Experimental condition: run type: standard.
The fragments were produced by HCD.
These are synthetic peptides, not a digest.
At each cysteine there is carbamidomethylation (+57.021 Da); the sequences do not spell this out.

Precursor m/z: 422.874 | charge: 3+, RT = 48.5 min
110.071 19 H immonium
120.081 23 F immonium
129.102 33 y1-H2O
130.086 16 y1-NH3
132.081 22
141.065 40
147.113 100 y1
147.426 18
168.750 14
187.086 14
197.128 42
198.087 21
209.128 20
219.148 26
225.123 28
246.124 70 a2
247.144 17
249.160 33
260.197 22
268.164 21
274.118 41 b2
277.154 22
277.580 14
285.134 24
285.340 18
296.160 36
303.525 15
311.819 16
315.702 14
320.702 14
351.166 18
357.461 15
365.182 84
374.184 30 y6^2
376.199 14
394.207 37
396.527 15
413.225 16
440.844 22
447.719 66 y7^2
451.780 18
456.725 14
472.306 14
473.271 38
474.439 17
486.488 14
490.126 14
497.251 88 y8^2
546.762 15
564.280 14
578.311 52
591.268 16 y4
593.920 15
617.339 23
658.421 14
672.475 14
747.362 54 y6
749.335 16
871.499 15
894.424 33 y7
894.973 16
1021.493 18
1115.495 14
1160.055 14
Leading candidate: SWVFGVHFCK - confident
Chemical formula: C61H83N15O13S; Monoisotopic mass: 1265.6015 Da; Matched intensity: 35%; Observed mass: 1265.600 Da